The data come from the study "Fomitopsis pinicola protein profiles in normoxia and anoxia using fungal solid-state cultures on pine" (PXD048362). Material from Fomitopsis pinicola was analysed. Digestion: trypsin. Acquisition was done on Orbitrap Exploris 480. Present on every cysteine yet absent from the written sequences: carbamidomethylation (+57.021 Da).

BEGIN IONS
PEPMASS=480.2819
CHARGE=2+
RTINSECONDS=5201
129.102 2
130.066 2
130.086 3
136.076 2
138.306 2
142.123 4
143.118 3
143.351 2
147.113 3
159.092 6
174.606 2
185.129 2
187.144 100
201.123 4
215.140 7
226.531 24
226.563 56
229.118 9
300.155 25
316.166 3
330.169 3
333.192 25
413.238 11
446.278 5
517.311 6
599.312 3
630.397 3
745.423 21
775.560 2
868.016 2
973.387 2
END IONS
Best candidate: TIDIALWK
Assignment confidence: very high
PTMs: none; Error: +0.5 ppm; Share of listed intensity explained: 69%; Precursor neutral mass: 958.549 Da
Annotated peaks:
* 129.102 = y1-H2O
* 130.086 = y1-NH3
* 147.113 = y1
* 159.092 = immonium W
* 185.129 = int IA
* 187.144 = a2
* 201.123 = int ID-CO
* 215.140 = b2
* 229.118 = int ID
* 300.155 = int DIA
* 316.166 = y2-NH3
* 330.169 = b3
* 333.192 = y2
* 413.238 = int IDIA
* 446.278 = y3
* 517.311 = y4
* 630.397 = y5
* 745.423 = y6